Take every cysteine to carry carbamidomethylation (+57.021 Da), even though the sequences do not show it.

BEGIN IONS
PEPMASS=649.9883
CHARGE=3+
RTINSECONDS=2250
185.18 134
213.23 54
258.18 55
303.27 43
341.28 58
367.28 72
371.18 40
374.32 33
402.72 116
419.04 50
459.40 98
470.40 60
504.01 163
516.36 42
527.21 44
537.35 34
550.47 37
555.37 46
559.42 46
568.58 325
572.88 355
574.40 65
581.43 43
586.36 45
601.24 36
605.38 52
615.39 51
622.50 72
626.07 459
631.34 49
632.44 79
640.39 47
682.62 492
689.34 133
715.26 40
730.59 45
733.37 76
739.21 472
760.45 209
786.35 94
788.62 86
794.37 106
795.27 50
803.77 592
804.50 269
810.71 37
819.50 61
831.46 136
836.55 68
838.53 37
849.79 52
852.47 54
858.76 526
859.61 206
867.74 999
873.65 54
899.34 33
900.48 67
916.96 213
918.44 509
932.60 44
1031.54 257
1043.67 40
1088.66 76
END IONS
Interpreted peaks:
  303.27 y3
  374.32 y4
  402.72 b8 2+
  459.40 b9 2+ or y10 2+
  559.42 b11 2+
  572.88 y12 2+
  574.40 y6
  689.34 y7
  715.26 b7-H2O
  733.37 b7
  760.45 y8
  786.35 b8-H2O
  804.50 b8
  831.46 y9
  858.76 b18 2+
  918.44 y10
  1031.54 y11
Interpretation: QCASSAQAIISAADSIAAGR
Confidence: very high, 99%
PTMs: only the fixed ones; Monoisotopic mass: 1946.9480 Da; Precursor mass error: -2.5 ppm; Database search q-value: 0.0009; Observed mass: 1946.943 Da; Stretches of unproven order: Q1-Q7, S15-I16, G19-R20

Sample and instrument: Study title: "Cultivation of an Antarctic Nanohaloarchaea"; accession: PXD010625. Experimental condition: run type: fraction series; organism: Candidatus Nanohaloarchaeum antarcticus with Halorubrum lacusprofundi (enrichment co-culture); material: cells (whole cell protein extract); extract: SDS-PAGE gel slice, in-gel trypsin digest; fraction: gel slice below 52 kDa. Digest: trypsin. Acquisition was done on Orbitrap Fusion Lumos. The fragment scans are low resolution (about ±0.5 m/z).